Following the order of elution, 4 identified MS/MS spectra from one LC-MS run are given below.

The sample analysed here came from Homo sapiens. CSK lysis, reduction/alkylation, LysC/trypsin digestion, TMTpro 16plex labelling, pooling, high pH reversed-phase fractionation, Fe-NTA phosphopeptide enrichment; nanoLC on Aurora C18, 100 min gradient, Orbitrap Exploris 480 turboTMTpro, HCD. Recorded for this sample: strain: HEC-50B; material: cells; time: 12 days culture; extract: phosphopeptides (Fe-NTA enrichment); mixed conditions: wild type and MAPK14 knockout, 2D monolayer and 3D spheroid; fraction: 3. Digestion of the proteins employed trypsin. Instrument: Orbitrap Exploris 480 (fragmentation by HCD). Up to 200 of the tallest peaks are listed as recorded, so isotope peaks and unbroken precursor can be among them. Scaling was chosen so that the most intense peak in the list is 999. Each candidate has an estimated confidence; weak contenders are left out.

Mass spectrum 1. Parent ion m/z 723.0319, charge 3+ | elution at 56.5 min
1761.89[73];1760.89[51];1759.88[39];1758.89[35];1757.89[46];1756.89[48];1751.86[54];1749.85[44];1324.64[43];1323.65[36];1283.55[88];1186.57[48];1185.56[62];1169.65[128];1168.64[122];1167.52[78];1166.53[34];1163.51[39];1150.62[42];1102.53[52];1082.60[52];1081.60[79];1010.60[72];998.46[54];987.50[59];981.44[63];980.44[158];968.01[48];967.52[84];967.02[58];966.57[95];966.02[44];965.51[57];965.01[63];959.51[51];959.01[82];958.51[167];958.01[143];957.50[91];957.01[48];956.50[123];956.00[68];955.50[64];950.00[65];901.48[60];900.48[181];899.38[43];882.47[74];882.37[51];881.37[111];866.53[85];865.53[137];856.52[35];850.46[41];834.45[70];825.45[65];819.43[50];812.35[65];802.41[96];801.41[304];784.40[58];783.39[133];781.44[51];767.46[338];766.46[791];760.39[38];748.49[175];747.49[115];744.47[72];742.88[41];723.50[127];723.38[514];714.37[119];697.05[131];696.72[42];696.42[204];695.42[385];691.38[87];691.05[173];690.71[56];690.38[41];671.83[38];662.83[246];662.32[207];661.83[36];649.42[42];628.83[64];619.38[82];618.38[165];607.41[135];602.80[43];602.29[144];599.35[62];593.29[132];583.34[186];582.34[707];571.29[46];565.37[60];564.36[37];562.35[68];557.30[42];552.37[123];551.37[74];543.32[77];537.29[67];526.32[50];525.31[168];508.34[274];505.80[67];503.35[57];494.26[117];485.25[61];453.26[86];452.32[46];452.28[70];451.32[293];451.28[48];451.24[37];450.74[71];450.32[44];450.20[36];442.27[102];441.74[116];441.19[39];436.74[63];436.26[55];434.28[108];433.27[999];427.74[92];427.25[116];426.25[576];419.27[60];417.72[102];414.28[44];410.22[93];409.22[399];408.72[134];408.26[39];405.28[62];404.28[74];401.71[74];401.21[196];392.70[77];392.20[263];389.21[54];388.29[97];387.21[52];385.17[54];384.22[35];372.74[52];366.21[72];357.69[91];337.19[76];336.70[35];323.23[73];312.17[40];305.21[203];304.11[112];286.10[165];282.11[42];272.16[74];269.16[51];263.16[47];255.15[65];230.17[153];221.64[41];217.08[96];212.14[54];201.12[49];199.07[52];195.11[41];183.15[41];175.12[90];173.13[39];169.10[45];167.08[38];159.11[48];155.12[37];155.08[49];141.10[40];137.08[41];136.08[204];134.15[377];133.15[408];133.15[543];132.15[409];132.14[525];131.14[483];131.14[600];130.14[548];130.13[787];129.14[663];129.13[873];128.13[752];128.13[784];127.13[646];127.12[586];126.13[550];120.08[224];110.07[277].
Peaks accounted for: 175.12 -> y1, 426.25 -> y4, 525.31 -> y5, 263.16 -> y5 2+, 582.34 -> y6, 695.42 -> y7, 766.46 -> y8, 865.53 -> y9, 966.57 -> y10, 1081.60 -> y11, 433.27 -> b1, 812.35 -> b4, 899.38 -> b5, 998.46 -> b6, 255.15 -> y2-NH3, 312.17 -> y3-NH3, 409.22 -> y4-NH3, 1150.62 -> y12-H2O, 599.35 -> b3-H3PO4, 714.37 -> b4-H3PO4, 801.41 -> b5-H3PO4, 881.37 -> b5-H2O, 900.48 -> b6-H3PO4, 980.44 -> b6-H2O, 987.50 -> b7-H3PO4, 1102.53 -> b8-H3PO4, 1283.55 -> b9-H2O, 405.28 -> a1, 155.08 -> int. PG, 173.13 -> int. TV-CO, 199.07 -> int. DT-H2O, 201.12 -> int. TV, 217.08 -> int. DT, 286.10 -> int. SDT-H2O, 304.11 -> int. SDT, 305.21 -> intact tag, 126.13 -> tag reporter, 127.12 -> tag reporter, 127.13 -> tag reporter, 128.13 -> tag reporter, 128.13 -> tag reporter, 129.13 -> tag reporter, 129.14 -> tag reporter, 130.13 -> tag reporter, 130.14 -> tag reporter, 131.14 -> tag reporter, 131.14 -> tag reporter, 132.14 -> tag reporter, 132.15 -> tag reporter, 133.15 -> tag reporter, 133.15 -> tag reporter, 134.15 -> tag reporter, 410.22 -> y4-NH3 13C, 427.25 -> y4 13C, 434.28 -> b1 13C, 526.32 -> y5 13C, 583.34 -> y6 13C, 696.42 -> y7 13C, 767.46 -> y8 13C, 802.41 -> b5-H3PO4 13C, 866.53 -> y9 13C, 882.37 -> b5-H2O 13C, 901.48 -> b6-H3PO4 13C, 981.44 -> b6-H2O 13C, 1082.60 -> y11 13C
Leading candidate: [TMTpro]-QPS[Phospho]DSVSDTVALGVPGPR via the M+1 peak
Confidence: almost certain
Bond coverage: 13 of 17
Residues the ladder does not order: P2-D4, P15-P17

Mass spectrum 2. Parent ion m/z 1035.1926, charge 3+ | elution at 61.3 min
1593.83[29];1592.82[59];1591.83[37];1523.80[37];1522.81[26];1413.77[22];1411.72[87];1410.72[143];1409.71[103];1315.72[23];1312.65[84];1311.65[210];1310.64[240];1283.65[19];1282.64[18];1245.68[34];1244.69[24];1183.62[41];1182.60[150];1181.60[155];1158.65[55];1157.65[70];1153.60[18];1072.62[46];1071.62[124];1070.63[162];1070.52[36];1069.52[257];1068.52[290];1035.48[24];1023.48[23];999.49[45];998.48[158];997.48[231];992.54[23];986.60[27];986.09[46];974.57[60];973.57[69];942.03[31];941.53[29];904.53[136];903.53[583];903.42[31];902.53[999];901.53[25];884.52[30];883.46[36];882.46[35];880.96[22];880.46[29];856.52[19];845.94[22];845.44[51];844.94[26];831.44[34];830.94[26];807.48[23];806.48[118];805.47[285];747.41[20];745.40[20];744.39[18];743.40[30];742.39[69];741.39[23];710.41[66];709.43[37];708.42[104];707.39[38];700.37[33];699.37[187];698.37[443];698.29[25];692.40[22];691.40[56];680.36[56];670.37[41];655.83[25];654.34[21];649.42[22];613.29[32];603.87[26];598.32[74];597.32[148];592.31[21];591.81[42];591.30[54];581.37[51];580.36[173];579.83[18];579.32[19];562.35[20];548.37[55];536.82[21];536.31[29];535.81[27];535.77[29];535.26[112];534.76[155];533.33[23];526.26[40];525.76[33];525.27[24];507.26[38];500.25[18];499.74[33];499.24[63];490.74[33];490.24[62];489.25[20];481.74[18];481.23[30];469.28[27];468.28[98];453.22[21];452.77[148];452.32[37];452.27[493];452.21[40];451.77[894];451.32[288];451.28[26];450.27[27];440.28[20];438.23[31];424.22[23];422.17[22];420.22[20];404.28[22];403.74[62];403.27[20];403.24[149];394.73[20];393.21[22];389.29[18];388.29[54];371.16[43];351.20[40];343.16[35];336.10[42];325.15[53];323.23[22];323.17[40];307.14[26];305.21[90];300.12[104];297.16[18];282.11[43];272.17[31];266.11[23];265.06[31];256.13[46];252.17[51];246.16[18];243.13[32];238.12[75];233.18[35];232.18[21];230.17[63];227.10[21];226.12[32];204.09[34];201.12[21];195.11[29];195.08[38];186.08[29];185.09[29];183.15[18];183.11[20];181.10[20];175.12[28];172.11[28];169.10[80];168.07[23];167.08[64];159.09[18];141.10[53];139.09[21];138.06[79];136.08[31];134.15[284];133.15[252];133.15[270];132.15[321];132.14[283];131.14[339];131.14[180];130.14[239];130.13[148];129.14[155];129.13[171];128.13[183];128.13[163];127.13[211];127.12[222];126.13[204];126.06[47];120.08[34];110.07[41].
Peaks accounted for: 451.32 -> y1, 580.36 -> y2, 708.42 -> y3, 805.47 -> y4, 403.24 -> y4 2+, 902.53 -> y5, 451.77 -> y5 2+, 973.57 -> y6, 535.81 -> y7 2+, 1157.65 -> y8, 579.32 -> y8 2+, 1244.69 -> y9, 1315.72 -> y10, 468.28 -> b1, 597.32 -> b2, 698.37 -> b3, 882.46 -> b5, 997.48 -> b6, 1068.52 -> b7, 1181.60 -> b8, 1310.64 -> b9, 1409.71 -> b10, 1522.81 -> b11, 562.35 -> y2-H2O, 691.40 -> y3-NH3, 394.73 -> y4-NH3 2+, 884.52 -> y5-H2O, 680.36 -> b3-H2O, 1591.83 -> b12-H3PO4, 440.28 -> a1, 670.37 -> a3, 1153.60 -> a8, 141.10 -> int. PA-CO, 167.08 -> int. PS-H2O, 169.10 -> int. PA, 185.09 -> int. PS, 195.11 -> int. PP, 226.12 -> int. PQ, 238.12 -> int. PAS-H2O, 243.13 -> int. IE, 256.13 -> int. PAS, 265.06 -> int. S[Phospho]P, 282.11 -> int. PSD-H2O, 300.12 -> int. PSD, 323.17 -> int. PPQ, 336.10 -> int. S[Phospho]PA, 343.16 -> int. PASS, 371.16 -> int. PSDA, 452.21 -> int. PPQE, 613.29 -> int. PSDAIE, 136.08 -> immonium Y, 305.21 -> intact tag, 126.13 -> tag reporter, 127.12 -> tag reporter, 127.13 -> tag reporter, 128.13 -> tag reporter, 128.13 -> tag reporter, 129.13 -> tag reporter, 129.14 -> tag reporter, 130.13 -> tag reporter, 130.14 -> tag reporter, 131.14 -> tag reporter, 131.14 -> tag reporter, 132.14 -> tag reporter, 132.15 -> tag reporter, 133.15 -> tag reporter, 133.15 -> tag reporter, 134.15 -> tag reporter, 403.74 -> y4 2+ 13C, 452.27 -> y5 2+ 13C, 452.77 -> y5 2+ 13C2, 469.28 -> b1 13C, 536.31 -> y7 2+ 13C, 536.82 -> y7 2+ 13C2, 579.83 -> y8 2+ 13C, 581.37 -> y2 13C, 598.32 -> b2 13C, 692.40 -> y3-NH3 13C, 699.37 -> b3 13C, 700.37 -> b3 13C2, 709.43 -> y3 13C, 806.48 -> y4 13C, 807.48 -> y4 13C2, 883.46 -> b5 13C, 903.53 -> y5 13C, 904.53 -> y5 13C2, 974.57 -> y6 13C, 998.48 -> b6 13C, 999.49 -> b6 13C2, 1069.52 -> b7 13C, 1070.52 -> b7 13C2, 1158.65 -> y8 13C, 1182.60 -> b8 13C, 1245.68 -> y9 13C, 1311.65 -> b9 13C, 1312.65 -> b9 13C2, 1410.72 -> b10 13C, 1411.72 -> b10 13C2, 1592.82 -> b12-H3PO4 13C, 1593.83 -> b12-H3PO4 13C2
Leading candidate: [TMTpro]-YETPSDAIEVIS[Phospho]PASSPAPPQEK[TMTpro] via the M+2 peak
Confidence: almost certain
Bond coverage: 20 of 22
Residues the ladder does not order: P4-S5, S12-P13

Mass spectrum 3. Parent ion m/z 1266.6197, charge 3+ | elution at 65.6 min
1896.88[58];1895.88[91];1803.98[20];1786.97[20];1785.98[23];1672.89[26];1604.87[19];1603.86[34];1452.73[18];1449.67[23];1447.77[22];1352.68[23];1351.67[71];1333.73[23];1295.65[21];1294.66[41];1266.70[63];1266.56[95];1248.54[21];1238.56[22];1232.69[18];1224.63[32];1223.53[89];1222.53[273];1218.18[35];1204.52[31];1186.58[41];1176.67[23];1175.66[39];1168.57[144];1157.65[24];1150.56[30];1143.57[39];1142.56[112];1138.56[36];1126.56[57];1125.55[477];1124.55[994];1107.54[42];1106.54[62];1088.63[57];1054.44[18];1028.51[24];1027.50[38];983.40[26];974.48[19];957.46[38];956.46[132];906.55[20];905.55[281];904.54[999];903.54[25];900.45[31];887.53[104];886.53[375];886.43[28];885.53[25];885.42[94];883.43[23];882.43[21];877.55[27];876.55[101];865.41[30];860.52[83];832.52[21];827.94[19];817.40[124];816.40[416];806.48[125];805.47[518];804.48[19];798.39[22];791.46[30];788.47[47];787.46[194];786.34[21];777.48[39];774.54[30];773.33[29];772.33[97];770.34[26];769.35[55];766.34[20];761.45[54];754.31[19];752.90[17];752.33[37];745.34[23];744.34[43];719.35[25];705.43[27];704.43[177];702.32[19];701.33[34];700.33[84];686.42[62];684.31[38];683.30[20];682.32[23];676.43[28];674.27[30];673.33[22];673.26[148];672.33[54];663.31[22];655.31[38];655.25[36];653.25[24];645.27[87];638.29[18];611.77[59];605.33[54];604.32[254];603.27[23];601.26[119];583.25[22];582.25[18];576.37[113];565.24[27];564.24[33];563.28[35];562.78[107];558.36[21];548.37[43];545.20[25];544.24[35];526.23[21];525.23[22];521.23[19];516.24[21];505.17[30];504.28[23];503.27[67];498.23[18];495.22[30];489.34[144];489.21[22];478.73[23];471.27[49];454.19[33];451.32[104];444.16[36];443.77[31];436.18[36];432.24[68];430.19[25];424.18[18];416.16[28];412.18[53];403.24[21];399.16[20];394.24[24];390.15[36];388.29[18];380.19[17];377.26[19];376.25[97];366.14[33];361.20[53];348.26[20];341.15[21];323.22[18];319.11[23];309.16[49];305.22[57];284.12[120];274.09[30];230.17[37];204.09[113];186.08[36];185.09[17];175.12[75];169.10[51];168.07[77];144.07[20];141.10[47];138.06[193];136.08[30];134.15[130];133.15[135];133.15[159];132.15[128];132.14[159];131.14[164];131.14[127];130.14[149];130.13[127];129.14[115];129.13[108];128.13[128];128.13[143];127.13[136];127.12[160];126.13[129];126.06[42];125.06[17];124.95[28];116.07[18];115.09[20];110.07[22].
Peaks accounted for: 175.12 -> y1, 361.20 -> y2, 432.24 -> y3, 503.27 -> y4, 604.32 -> y5, 719.35 -> y6, 816.40 -> y7, 983.40 -> y8, 1054.44 -> y9, 1222.53 -> y11, 611.77 -> y11 2+, 1449.67 -> y14, 376.25 -> b1, 489.34 -> b2, 576.37 -> b3, 704.43 -> b4, 805.47 -> b5, 904.54 -> b6, 1088.63 -> b8, 1175.66 -> b9, 1232.69 -> b10, 1333.73 -> b11, 1447.77 -> b12, 1603.86 -> b14, 1803.98 -> b16, 702.32 -> y6-NH3, 798.39 -> y7-H2O, 885.42 -> y8-H3PO4, 956.46 -> y9-H3PO4, 478.73 -> y9-H3PO4 2+, 1027.50 -> y10-H3PO4, 1124.55 -> y11-H3PO4, 1204.52 -> y11-H2O, 562.78 -> y11-H3PO4 2+, 1294.66 -> y13-H3PO4, 1351.67 -> y14-H3PO4, 1452.73 -> y15-H3PO4, 1895.88 -> y19-H3PO4, 558.36 -> b3-H2O, 686.42 -> b4-H2O, 787.46 -> b5-H2O, 886.53 -> b6-H2O, 1157.65 -> b9-H2O, 1672.89 -> b15-H2O, 1785.98 -> b16-H2O, 348.26 -> a1, 548.37 -> a3, 676.43 -> a4, 777.48 -> a5, 876.55 -> a6, 141.10 -> int. PA-CO, 169.10 -> int. PA, 185.09 -> int. PS, 284.12 -> int. PAD, 319.11 -> int. C[Carbamidomethyl]TG, 390.15 -> int. C[Carbamidomethyl]TGA, 430.19 -> int. PSSGT, 444.16 -> int. PADC[Carbamidomethyl], 544.24 -> int. PSSGTN, 545.20 -> int. PADC[Carbamidomethyl]T, 305.22 -> intact tag, 126.13 -> tag reporter, 127.12 -> tag reporter, 127.13 -> tag reporter, 128.13 -> tag reporter, 128.13 -> tag reporter, 129.13 -> tag reporter, 129.14 -> tag reporter, 130.13 -> tag reporter, 130.14 -> tag reporter, 131.14 -> tag reporter, 131.14 -> tag reporter, 132.14 -> tag reporter, 132.15 -> tag reporter, 133.15 -> tag reporter, 133.15 -> tag reporter, 134.15 -> tag reporter, 377.26 -> b1 13C, 504.28 -> y4 13C, 563.28 -> y11-H3PO4 2+ 13C, 605.33 -> y5 13C, 705.43 -> b4 13C, 788.47 -> b5-H2O 13C, 806.48 -> b5 13C, 817.40 -> y7 13C, 877.55 -> a6 13C, 886.43 -> y8-H3PO4 13C, 887.53 -> b6-H2O 13C, 905.55 -> b6 13C, 906.55 -> b6 13C2, 957.46 -> y9-H3PO4 13C, 1028.51 -> y10-H3PO4 13C, 1125.55 -> y11-H3PO4 13C, 1126.56 -> y11-H3PO4 13C2, 1176.67 -> b9 13C, 1223.53 -> y11 13C, 1352.68 -> y14-H3PO4 13C, 1604.87 -> b14 13C, 1786.97 -> b16-H2O 13C, 1896.88 -> y19-H3PO4 13C
Leading candidate: [TMTpro]-ALSQTVPSSGTNGVSLPADC[Carbamidomethyl]TGAVPAAS[Phospho]PDTAAWR via the M+1 peak
Confidence: almost certain
Bond coverage: 24 of 34
Residues the ladder does not order: P7-S8, G13-V14, S15-L16, P17-T21, G22-V24, P25-A26

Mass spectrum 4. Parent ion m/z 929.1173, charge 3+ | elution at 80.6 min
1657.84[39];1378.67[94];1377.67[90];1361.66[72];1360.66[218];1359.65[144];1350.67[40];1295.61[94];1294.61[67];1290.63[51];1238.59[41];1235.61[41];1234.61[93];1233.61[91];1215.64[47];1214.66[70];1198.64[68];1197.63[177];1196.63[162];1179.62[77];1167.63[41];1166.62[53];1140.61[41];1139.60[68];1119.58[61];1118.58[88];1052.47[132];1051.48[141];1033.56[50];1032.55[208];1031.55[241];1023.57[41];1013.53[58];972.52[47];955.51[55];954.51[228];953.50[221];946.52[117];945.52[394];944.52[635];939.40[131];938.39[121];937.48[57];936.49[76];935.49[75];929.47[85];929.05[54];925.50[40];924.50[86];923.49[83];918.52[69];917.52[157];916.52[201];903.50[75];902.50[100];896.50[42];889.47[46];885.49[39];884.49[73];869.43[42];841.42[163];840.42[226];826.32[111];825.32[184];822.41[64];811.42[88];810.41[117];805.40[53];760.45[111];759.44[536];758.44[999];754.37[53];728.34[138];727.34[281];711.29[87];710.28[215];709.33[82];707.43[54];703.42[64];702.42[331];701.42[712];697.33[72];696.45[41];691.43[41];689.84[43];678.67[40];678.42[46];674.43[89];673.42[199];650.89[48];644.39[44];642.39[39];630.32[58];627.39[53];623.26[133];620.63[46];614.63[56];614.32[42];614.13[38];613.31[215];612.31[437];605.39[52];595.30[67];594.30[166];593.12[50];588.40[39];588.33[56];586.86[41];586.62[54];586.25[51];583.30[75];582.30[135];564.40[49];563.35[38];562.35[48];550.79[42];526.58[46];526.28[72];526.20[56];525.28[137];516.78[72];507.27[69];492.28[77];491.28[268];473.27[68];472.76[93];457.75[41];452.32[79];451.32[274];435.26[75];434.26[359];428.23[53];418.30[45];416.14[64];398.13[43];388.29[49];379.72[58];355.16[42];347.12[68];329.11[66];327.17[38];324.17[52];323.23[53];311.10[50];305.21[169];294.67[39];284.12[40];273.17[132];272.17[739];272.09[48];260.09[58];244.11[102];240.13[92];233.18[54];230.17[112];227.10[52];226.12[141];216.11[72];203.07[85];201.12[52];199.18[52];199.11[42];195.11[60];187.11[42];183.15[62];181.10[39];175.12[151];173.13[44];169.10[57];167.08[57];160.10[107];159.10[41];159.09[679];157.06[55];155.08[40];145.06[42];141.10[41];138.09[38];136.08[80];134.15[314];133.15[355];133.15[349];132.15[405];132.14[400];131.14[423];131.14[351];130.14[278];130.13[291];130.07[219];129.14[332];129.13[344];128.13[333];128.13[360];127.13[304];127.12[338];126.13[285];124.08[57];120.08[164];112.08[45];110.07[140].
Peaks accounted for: 175.12 -> y1, 272.17 -> y2, 526.20 -> y4, 623.26 -> y5, 710.28 -> y6, 825.32 -> y7, 938.39 -> y8, 1051.48 -> y9, 1294.61 -> y12, 434.26 -> b1, 491.28 -> b2, 588.33 -> b3, 701.42 -> b4, 758.44 -> b5, 944.52 -> b6, 1031.55 -> b7, 1118.58 -> b8, 1233.61 -> b9, 1290.63 -> b10, 1377.67 -> b11, 428.23 -> y4-H3PO4, 525.28 -> y5-H3PO4, 612.31 -> y6-H3PO4, 727.34 -> y7-H3PO4, 840.42 -> y8-H3PO4, 953.50 -> y9-H3PO4, 1139.60 -> y11-H3PO4, 1196.63 -> y12-H3PO4, 1013.53 -> b7-H2O, 1359.65 -> b11-H2O, 673.42 -> a4, 916.52 -> a6, 145.06 -> int. GS, 155.08 -> int. GP, 169.10 -> int. SV-H2O, 173.13 -> int. SL-CO, 187.11 -> int. SV, 201.12 -> int. SL, 203.07 -> int. SD, 216.11 -> int. GW-CO, 244.11 -> int. GW, 260.09 -> int. SDG, 347.12 -> int. SSDG, 159.09 -> immonium W, 305.21 -> intact tag, 126.13 -> tag reporter, 127.12 -> tag reporter, 127.13 -> tag reporter, 128.13 -> tag reporter, 128.13 -> tag reporter, 129.13 -> tag reporter, 129.14 -> tag reporter, 130.13 -> tag reporter, 130.14 -> tag reporter, 131.14 -> tag reporter, 131.14 -> tag reporter, 132.14 -> tag reporter, 132.15 -> tag reporter, 133.15 -> tag reporter, 133.15 -> tag reporter, 134.15 -> tag reporter, 160.10 -> immonium W 13C, 273.17 -> y2 13C, 435.26 -> b1 13C, 492.28 -> b2 13C, 526.28 -> y5-H3PO4 13C, 613.31 -> y6-H3PO4 13C, 614.32 -> y6-H3PO4 13C2, 674.43 -> a4 13C, 702.42 -> b4 13C, 703.42 -> b4 13C2, 711.29 -> y6 13C, 728.34 -> y7-H3PO4 13C, 759.44 -> b5 13C, 760.45 -> b5 13C2, 826.32 -> y7 13C, 841.42 -> y8-H3PO4 13C, 917.52 -> a6 13C, 918.52 -> a6 13C2, 939.40 -> y8 13C, 945.52 -> b6 13C, 946.52 -> b6 13C2, 954.51 -> y9-H3PO4 13C, 955.51 -> y9-H3PO4 13C2, 1032.55 -> b7 13C, 1033.56 -> b7 13C2, 1119.58 -> b8 13C, 1140.61 -> y11-H3PO4 13C, 1197.63 -> y12-H3PO4 13C, 1198.64 -> y12-H3PO4 13C2, 1234.61 -> b9 13C, 1235.61 -> b9 13C2, 1295.61 -> y12 13C, 1360.66 -> b11-H2O 13C, 1361.66 -> b11-H2O 13C2, 1378.67 -> b11 13C
Leading candidate: [TMTpro]-EGPLGWSSDGSLGSVLLDSPSS[Phospho]PR via the M+1 peak
Confidence: highly likely
Not ruled out: [TMTpro]-EGPLGWSSDGSLGSVLLDSPS[Phospho]SPR via the M+1 peak (less likely)
The doubt is over which residue is modified.
Bond coverage: 20 of 23
Residues the ladder does not order: G13-V15, S21-S22